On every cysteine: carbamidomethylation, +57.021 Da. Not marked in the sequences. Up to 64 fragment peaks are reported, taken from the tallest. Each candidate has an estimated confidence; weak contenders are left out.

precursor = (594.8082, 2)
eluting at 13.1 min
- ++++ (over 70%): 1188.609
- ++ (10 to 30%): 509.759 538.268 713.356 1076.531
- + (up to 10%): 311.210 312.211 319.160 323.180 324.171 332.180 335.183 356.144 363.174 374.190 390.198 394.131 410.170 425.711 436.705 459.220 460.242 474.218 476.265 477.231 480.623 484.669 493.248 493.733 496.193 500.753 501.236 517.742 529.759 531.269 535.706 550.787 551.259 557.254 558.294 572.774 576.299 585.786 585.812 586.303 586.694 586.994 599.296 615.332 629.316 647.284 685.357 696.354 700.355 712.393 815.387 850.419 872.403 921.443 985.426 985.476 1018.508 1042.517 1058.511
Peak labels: 319.16 (y3), 390.20 (y4), 425.71 (y8^2+), 459.22 (y5-18), 476.27 (b5), 477.23 (y5), 493.25 (b10^2+), 500.75 (y10-18^2+), 501.24 (y10-17^2+), 509.76 (y10^2+), 529.76 (y11-17^2+), 538.27 (y11^2+), 558.29 (y6-18), 576.30 (y6), 585.81 (p-18^2+), 586.30 (p-17^2+), 629.32 (int PAHHVS), 712.39 (b7), 713.36 (y7), 850.42 (y8), 921.44 (y9), 985.48 (b10), 1018.51 (y10), 1042.52 (b11), 1058.51 (y11-17), 1188.61 (p)
Call: IGPAHHVSADGK
P(correct): 99%
Mods: none
Elemental formula: C51H81N17O16
Calculated mass: 1187.6047 Da
Mass error: -2.4 ppm
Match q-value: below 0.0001
Protein match: NADH-quinone oxidoreductase chain E (nuoE, A0A0H3C808)
Position in protein: 118-129
Protein's organism: Caulobacter vibrioides

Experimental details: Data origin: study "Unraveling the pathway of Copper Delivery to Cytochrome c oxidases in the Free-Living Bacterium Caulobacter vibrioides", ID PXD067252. Sample source (organism): Caulobacter vibrioides NA1000. Experimental condition: strain: NA1000; material: whole cells. The peptides result from digestion with trypsin. Instrument of acquisition: timsTOF Pro.